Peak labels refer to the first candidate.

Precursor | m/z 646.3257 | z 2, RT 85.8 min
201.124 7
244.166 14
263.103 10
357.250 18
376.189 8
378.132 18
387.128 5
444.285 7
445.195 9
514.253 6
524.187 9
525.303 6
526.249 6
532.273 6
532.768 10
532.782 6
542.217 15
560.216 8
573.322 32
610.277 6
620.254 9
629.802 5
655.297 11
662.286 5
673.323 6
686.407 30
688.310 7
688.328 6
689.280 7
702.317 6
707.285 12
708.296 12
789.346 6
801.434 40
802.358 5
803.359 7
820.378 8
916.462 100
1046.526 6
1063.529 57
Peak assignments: 244.166 y2 +PK; 357.250 y3 +L; 444.285 y4 +S; 573.322 y5 +E; 686.407 y6 +L; 801.434 y7 +D; 916.462 y8 +D; 1063.529 y9 +F; 532.273 y9++; 376.189 b3 +DLF; 201.124 a2; 263.103 internal-FD; 378.132 internal-FDD; 445.195 internal-DLES
Potential peptides:
1. DLFDDLESLPK (0.99)
PTMs: none
Elemental formula: C58H90N12O21
Calculated monoisotopic mass: 1290.6343 Da
Matched intensity: 64%
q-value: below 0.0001
Measured neutral mass: 1290.637 Da
Order taken from the database: D1-L2, P10-K11

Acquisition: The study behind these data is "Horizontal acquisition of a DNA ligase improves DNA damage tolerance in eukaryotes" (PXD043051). The specimen is from Adineta vaga. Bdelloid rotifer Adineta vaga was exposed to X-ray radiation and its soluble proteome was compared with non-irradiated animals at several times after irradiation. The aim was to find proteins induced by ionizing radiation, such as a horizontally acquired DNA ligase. The sample: material: whole animal soluble protein extract. Enzyme: trypsin. Instrument: timsTOF Pro.